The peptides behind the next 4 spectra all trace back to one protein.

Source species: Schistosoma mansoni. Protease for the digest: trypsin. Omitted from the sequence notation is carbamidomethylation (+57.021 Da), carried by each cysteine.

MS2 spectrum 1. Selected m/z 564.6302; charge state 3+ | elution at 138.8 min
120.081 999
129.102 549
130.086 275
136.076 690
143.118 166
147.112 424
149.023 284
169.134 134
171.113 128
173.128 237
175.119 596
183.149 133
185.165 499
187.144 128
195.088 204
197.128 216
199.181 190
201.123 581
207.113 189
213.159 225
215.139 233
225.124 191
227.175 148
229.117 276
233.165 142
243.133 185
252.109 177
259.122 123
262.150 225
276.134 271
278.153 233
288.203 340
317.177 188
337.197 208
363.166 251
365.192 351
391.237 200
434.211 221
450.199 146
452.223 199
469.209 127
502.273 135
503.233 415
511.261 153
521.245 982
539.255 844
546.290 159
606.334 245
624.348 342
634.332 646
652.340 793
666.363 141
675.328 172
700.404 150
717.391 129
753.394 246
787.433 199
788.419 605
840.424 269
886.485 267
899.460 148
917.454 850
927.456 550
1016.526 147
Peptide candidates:
  HGGISSILSSSFQIMK, 99%
Explained peaks:
y1: 147.11
y2: 278.15
y3: 391.24
y5: 666.36
y6: 753.39
y7: 840.42
y8: 927.46
b2: 195.09
b3: 252.11
b4: 365.19
b5: 452.22
b6: 539.26
b7: 652.34
y1-H2O: 129.10
y1-NH3: 130.09
y4-NH3: 502.27
b5-H2O: 434.21
b6-H2O: 521.25
b7-H2O: 634.33
a4: 337.20
a6: 511.26
a7: 624.35
SFQ internal: 363.17
SSFQ internal: 450.20
Imm-F: 120.08

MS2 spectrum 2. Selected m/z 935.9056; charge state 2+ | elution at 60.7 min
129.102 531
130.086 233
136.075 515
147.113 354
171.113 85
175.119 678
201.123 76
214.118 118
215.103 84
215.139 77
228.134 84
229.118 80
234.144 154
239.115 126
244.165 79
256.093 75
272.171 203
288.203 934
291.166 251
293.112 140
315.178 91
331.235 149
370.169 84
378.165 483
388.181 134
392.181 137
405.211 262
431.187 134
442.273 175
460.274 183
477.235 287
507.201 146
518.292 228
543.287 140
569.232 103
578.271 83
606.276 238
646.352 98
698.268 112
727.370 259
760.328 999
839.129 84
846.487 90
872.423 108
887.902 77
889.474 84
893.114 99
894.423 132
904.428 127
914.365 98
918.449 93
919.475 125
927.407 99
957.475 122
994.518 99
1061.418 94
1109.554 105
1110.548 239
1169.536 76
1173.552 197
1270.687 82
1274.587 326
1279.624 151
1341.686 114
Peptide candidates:
  EDNTHTSEFYELNGSK, 99%
Explained peaks:
y1: 147.11
y2: 234.14
y3: 291.17
y4: 405.21
y5: 518.29
y8: 957.48
y10: 1173.55
y11: 1274.59
b6: 698.27
b9: 1061.42
y1-H2O: 129.10
y1-NH3: 130.09
y4-NH3: 388.18
y10-H2O 2+: 578.27
precursor-NH3 2+: 927.41
Imm-Y: 136.08

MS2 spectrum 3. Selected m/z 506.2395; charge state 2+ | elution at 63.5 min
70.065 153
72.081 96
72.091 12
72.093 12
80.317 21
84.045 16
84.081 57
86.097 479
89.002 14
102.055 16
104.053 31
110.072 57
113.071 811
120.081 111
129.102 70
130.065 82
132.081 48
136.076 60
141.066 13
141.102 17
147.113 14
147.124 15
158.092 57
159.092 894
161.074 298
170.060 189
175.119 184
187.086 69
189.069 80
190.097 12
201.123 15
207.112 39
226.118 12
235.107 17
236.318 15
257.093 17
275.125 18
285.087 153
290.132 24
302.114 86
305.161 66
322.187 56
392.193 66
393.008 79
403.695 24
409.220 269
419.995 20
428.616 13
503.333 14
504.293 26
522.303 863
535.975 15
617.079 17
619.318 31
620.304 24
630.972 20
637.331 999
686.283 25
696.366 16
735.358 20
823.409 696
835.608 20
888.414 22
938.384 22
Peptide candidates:
  GMWDLSFR, 99%
Explained peaks:
y1: 175.12
y2: 322.19
y3: 409.22
y4: 522.30
y5: 637.33
y6: 823.41
b2: 189.07
y1-NH3: 158.09
y2-NH3: 305.16
y3-NH3: 392.19
y4-H2O: 504.29
y5-H2O: 619.32
y5-NH3: 620.30
y6-NH3 2+: 403.70
a2: 161.07
LS internal: 201.12
SF-CO internal: 207.11
SF internal: 235.11
WD internal: 302.11
Imm-L/I: 86.10
Imm-M: 104.05
Imm-F: 120.08
Imm-W: 159.09

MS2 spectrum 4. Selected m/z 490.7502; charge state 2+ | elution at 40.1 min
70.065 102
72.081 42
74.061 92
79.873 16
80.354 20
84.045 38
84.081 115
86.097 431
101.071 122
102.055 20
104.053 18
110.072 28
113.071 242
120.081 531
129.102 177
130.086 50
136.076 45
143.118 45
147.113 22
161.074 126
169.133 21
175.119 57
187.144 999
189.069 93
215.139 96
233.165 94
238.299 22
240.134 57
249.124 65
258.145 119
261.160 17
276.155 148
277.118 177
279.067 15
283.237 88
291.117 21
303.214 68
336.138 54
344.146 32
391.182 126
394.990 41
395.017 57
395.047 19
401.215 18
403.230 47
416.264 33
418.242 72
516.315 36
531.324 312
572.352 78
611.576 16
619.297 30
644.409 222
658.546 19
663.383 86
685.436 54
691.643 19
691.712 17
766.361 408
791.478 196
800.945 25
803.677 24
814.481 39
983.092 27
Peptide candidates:
  TIFEVDEK, 99%
Explained peaks:
y1: 147.11
y2: 276.16
y3: 391.18
y5: 619.30
y6: 766.36
b2: 215.14
y1-H2O: 129.10
y1-NH3: 130.09
y2-H2O: 258.15
a1: 74.06
a2: 187.14
IF-CO internal: 233.17
FE-CO internal: 249.12
IF internal: 261.16
FE internal: 277.12
EVD internal: 344.15
Imm-V: 72.08
Imm-E-H2O: 84.05
Imm-K-NH3: 84.08
Imm-L/I: 86.10
Imm-E: 102.06
Imm-F: 120.08
Another precursor seems to contribute: GMFLIDRK [z=2] - b2 189.07, y2 303.21, b3 336.14, y3 418.24, y4 531.32, y5 644.41, y6 791.48

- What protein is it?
  Serpin, putative (A0A3Q0KGR1).

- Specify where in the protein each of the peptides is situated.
  GMWDLSFR (173-180), EDNTHTSEFYELNGSK (181-196), HGGISSILSSSFQIMK (253-268), TIFEVDEK (324-331).

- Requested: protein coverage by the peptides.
  48 of 387 residues, which is 12%.